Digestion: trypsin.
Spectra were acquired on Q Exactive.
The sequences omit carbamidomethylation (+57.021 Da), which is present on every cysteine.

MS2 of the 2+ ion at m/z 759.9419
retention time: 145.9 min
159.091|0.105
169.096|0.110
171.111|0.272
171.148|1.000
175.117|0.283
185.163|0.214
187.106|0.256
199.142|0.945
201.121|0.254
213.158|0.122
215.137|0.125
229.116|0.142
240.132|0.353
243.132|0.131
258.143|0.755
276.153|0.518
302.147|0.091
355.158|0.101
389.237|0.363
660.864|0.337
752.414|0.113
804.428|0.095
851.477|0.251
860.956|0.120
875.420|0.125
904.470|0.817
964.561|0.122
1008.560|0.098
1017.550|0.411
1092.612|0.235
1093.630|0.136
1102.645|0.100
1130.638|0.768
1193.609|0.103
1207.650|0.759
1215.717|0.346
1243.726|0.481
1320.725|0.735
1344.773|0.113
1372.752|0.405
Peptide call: VVIDQLVDILIEK with a sodium ion in place of a proton (+21.982 Da); the site is not settled
Posterior probability: 90%
Neutral mass: 1517.869 Da
Assignments:
171.15 a2
199.14 b2
904.47 b8
1130.64 b10
1207.65 y10
258.14 y2-H2O
1320.73 y11
276.15 y2
1243.73 b11
1017.55 b9
1372.75 b12
389.24 y3
1215.72 a11
660.86 y11^2
201.12 int ID-CO
851.48 y7
1092.61 y9
185.16 int VI-CO
229.12 int ID
243.13 int IE
215.14 int IE-CO
964.56 y8
213.16 int VI
752.41 y6
1102.65 a10